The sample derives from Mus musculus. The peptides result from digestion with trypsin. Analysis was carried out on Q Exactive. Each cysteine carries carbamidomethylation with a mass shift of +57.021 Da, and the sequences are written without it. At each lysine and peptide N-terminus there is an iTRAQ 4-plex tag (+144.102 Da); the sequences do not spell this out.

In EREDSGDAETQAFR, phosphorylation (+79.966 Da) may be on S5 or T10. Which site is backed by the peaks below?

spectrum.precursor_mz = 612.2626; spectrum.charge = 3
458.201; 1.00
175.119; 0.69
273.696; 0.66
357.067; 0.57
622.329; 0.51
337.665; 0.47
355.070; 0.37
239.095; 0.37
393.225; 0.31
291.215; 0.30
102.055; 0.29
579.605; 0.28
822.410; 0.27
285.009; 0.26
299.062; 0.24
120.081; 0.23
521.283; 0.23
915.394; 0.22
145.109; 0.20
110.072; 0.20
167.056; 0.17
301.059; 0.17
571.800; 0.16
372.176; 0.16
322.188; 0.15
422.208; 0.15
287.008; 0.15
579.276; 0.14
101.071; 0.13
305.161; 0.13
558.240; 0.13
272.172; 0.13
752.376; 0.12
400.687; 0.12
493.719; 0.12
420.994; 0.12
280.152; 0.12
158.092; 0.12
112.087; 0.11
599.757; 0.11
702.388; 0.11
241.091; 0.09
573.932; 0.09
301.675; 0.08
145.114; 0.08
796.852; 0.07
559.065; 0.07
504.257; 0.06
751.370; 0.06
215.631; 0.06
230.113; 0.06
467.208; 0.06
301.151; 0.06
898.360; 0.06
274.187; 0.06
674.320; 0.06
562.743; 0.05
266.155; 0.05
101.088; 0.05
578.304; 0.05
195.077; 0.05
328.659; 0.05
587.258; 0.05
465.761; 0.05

S5, not T10, is consistent with y5 at 622.329, y6 at 751.370 and y7 at 822.410. The location is S5: EREDS(+79.97)GDAETQAFR.

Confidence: confident
Assignments:
- b7-H3PO4(2+), 458.201
- y1, 175.119
- y5, 622.329
- b4(2+), 337.665
- y3, 393.225
- imm. E, 102.055
- precursor-H3PO4(3+), 579.605
- y7, 822.410
- imm. F, 120.081
- y4, 521.283
- b7-H3PO4, 915.394
- intact tag, 145.109
- b5-H3PO4(2+), 372.176
- y2, 322.188
- imm. Q, 101.071
- y2-NH3, 305.161
- b9-H3PO4(2+), 558.240
- b6-H3PO4(2+), 400.687
- b8-H3PO4(2+), 493.719
- b3(2+), 280.152
- y1-NH3, 158.092
- imm. R-NH3, 112.087
- y4-NH3, 504.257
- y6, 751.370
- b2(2+), 215.631
- internal TQ, 230.113
- internal TQA, 301.151
- b4, 674.320
- b4-H2O(2+), 328.659